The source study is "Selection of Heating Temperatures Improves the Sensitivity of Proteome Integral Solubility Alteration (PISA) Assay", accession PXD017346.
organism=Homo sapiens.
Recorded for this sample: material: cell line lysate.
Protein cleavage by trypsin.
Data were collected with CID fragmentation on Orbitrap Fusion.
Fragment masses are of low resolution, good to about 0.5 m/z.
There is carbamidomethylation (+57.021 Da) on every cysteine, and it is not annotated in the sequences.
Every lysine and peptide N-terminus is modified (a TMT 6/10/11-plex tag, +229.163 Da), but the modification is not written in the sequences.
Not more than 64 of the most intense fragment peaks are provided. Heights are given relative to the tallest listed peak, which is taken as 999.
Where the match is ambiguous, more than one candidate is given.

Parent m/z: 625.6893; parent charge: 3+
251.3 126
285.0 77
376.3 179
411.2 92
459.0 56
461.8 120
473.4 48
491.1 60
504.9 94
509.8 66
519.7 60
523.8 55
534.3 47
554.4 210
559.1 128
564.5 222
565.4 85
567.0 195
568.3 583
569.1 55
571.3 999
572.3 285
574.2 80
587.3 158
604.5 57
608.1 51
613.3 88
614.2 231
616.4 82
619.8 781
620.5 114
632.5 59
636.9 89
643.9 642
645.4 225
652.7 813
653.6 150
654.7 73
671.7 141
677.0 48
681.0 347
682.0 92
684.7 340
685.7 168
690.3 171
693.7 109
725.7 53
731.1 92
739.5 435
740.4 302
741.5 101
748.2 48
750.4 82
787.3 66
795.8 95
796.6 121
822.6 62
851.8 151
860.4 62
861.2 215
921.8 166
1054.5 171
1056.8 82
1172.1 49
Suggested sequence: LIDLHTNVATAVLEH
Estimated confidence: 99%
PTMs: only the fixed ones | Formula: C81[13C]4H140N21[15N]O25 | Monoisotopic mass: 1874.0465 Da | Mass error: -0.2 ppm | Explained intensity: 57% | Protein: Sec1 family domain-containing protein 1 (SCFD1, Q8WVM8) | Species: Homo sapiens | Precursor neutral mass: 1874.046 Da | Specificity: one end was not made by the enzyme | Order not fixed by the main ion series: L1-D3, N7-T10, L13-E14
Assignments: y5 (568.3); y10 (1054.5); y12++ (652.7); b3 (571.3); b4 (684.7); b6++ (461.8); b11++ (690.3); b12++ (739.5); b14++ (860.4); y11-H2O++ (587.3); y12-H2O++ (643.9); b7-H2O++ (509.8); b10-H2O++ (645.4); b11-H2O++ (681.0); b5++ or y8-H2O++ (411.2); precursor-H2O+++ (619.8); b3 iso1 (572.3); b4 iso1 (685.7)